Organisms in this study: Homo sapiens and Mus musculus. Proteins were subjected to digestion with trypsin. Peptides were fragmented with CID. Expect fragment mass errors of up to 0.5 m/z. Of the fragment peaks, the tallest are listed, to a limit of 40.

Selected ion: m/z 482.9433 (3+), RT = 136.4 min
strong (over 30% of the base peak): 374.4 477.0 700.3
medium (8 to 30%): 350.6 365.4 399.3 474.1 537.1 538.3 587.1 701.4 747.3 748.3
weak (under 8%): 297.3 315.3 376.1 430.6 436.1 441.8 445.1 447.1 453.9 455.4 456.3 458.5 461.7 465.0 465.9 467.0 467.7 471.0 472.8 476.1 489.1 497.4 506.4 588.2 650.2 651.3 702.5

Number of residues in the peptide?
Length: 10 residues.

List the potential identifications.
[TMT6plex]-EVELPLTNFR
Certainty: 99%

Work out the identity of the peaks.
b4++ (350.6) | y6++ (374.4) | b5++ (399.3) | y7++ (430.6) | y3+ (436.1) | precursor-H2O+++ (477.0) | y4+ (537.1) | y4+ M+1 (538.3) | b3+ (587.1) | b3+ M+1 (588.2) | y5+ (650.2) | b4+ (700.3) | b4+ M+1 (701.4) | y6+ (747.3)

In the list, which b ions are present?
b3, b4 and b5.

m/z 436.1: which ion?
The ion observed at m/z 436.1 is y3+. It represents the last 3 residues (NFR), charge 1+.